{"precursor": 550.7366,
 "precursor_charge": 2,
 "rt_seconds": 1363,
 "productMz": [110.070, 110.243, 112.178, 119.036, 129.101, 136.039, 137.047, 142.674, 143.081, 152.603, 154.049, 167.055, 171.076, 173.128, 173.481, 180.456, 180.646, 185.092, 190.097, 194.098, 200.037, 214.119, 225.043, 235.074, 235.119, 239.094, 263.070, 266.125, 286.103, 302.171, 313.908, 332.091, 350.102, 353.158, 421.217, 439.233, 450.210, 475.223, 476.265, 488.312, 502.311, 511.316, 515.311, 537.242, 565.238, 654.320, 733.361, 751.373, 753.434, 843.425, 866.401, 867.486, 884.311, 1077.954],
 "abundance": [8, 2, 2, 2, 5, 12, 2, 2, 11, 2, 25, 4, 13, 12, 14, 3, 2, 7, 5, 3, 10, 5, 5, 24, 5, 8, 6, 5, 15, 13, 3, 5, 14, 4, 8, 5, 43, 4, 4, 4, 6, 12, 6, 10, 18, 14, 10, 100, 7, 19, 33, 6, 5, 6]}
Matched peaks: y3 (302.171); y4 (439.233); y7 (654.320); y8 (751.373); y9 (866.401); b2 (235.074); b3 (350.102); y4-H2O (421.217); y8-H2O (733.361); b2-CH4SO (171.076); b3-CH4SO (286.103); b3-H2O (332.091); int(PS) (185.092); int(HP) (235.119); int(M[+15.9949]D) (263.070); int(GAH) (266.125); int(SGAH) (353.158); int(PSGAH) (450.210); immonium H (110.070)
Best candidate: SM[+15.9949]DPSGAHPSV (very strong)
PTMs: oxidation on M2 | Calculated monoisotopic mass: 1099.4604 Da | Mass error: -1.6 ppm | Share of listed intensity explained: 58% | Backbone bonds with an ion: 5 of 10 | Protein: KH domain-containing, RNA-binding, signal transduction-associated protein 1 (KHDRBS1, Q07666) | Stretches of unproven order: S1-M2, S5-A7, P9-V11

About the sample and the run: The sample under study is from Homo sapiens. Recorded for this sample: run type: fraction series; strain: SK-N-MC expressing HLA-A*02:01; material: cells; health: Ewing sarcoma; treatment: untreated; extract: HLA class I peptides (bb7.2 immunoprecipitation); fraction: 10. These are peptides measured without any protease digest. The data come from Orbitrap Fusion.